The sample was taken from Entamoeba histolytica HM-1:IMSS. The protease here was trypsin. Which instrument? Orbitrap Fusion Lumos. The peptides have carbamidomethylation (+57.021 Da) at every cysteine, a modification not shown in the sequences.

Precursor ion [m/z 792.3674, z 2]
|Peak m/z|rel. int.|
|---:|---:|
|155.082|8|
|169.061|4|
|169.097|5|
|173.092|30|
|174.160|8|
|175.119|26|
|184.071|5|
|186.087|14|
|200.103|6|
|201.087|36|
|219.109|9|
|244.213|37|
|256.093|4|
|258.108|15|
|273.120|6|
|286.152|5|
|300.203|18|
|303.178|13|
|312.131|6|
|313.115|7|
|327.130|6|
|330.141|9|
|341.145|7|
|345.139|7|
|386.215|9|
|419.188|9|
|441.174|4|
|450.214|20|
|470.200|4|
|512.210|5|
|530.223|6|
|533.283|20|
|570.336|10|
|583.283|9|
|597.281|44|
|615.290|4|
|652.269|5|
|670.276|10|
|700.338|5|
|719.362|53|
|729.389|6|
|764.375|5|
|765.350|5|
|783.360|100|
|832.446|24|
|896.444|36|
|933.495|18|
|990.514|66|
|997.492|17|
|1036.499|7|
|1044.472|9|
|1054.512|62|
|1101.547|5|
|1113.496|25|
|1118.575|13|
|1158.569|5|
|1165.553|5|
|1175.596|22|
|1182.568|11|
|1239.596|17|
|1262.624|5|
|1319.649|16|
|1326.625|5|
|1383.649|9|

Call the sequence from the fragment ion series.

Taking the precursor at m/z 792.3674 with its charge of 2+, we get a neutral mass of 1582.720 Da.

y ions: C-terminus first, starting mass water plus a proton (19.018):
y1 175.119: +156.101 = R
y2 303.178: +128.059 = Q
y3 450.214: +147.036 = M(+15.99)
y4 597.281: +147.067 = F
y5 783.360: +186.079 = W
y6 896.444: +113.084 = L/I
y7 997.492: +101.048 = T
y8 1054.512: +57.020 = G
y9 1182.568: +128.056 = Q
y10 1239.596: +57.028 = G
y11 1326.625: +87.029 = S
y12 1383.649: +57.024 = G
Last y ion to MH+: 200.08 = a gap, perhaps A + E

The b ions, taken from the N-terminus, build up from a proton (1.007):
b2 201.087: +200.080 = a gap, perhaps A + E
b3 258.108: +57.021 = G
b4 345.139: +87.031 = S
b6 530.223: +185.084 = a gap, perhaps A + N, or G + Q

These steps get as far as [200.080]GSGQGTLWFM[Oxidation]QR, leaving the gaps open. Leu and Ile weigh the same, so both are written L.

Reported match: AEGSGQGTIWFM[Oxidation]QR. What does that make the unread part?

200.080 Da is AE, whose residues add up to 200.080.
Peptide mass: 1582.720 Da (calculated).

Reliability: firm, 99%
Fragment matches: [(783.360, "y_5"), (990.514, "y_8-CH4SO"), (1054.512, "y_8"), (719.362, "y_5-CH4SO"), (597.281, "y_4"), (896.444, "y_6"), (201.087, "b_2"), (173.092, "a_2"), (175.119, "y_1"), (832.446, "y_6-CH4SO"), (1175.596, "y_10-CH4SO"), (450.214, "y_3"), (533.283, "y_4-CH4SO"), (933.495, "y_7-CH4SO"), (1239.596, "y_10"), (997.492, "y_7"), (1319.649, "y_12-CH4SO"), (258.108, "b_3"), (186.087, "int GQ"), (1118.575, "y_9-CH4SO"), (303.178, "y_2"), (1182.568, "y_9"), (670.276, "b_8-H2O"), (330.141, "int GSGQ"), (1383.649, "y_12"), (386.215, "y_3-CH4SO"), (345.139, "b_4"), (1036.499, "y_8-H2O"), (273.120, "int SGQ"), (327.130, "b_4-H2O"), (530.223, "b_6"), (1326.625, "y_11"), (512.210, "b_6-H2O"), (1262.624, "y_11-CH4SO"), (286.152, "y_2-NH3"), (1165.553, "y_9-NH3")]